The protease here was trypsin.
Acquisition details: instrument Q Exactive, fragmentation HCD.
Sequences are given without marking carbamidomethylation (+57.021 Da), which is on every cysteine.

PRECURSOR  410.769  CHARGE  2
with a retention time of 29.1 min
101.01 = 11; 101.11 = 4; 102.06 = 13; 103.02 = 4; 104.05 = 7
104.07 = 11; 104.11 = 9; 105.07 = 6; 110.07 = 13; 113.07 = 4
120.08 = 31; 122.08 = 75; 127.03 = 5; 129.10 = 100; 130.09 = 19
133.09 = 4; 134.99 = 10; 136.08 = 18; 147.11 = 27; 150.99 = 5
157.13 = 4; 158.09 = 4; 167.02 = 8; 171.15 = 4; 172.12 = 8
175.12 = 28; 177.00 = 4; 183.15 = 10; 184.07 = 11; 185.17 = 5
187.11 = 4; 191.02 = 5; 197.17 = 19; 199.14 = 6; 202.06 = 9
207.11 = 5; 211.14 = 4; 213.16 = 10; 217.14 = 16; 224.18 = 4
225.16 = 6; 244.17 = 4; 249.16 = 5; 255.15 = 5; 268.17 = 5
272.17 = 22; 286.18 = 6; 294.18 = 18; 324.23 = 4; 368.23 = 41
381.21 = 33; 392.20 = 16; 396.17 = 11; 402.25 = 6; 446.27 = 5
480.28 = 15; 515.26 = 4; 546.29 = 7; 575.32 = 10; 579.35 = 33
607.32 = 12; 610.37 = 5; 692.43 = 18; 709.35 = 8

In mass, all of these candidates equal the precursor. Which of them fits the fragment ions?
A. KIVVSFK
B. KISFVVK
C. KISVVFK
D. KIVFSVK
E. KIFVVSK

Option A. Tally of matched b and y ions: 6 for A, 3 for B, 4 for C, 4 for D and 3 for E.

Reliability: 99%
Assignments:
- a(1), 101.11
- imm. F, 120.08
- y(1)-H2O, 129.10
- y(1)-NH3, 130.09
- y(1), 147.11
- b(2)-H2O, 224.18
- b(2)-NH3, 225.16
- VVS-H2O internal, 268.17
- VVS internal, 286.18
- y(2), 294.18
- b(3)-NH3, 324.23
- y(3), 381.21
- p-NH3 2+, 402.25
- y(4), 480.28
- y(5), 579.35
- y(6), 692.43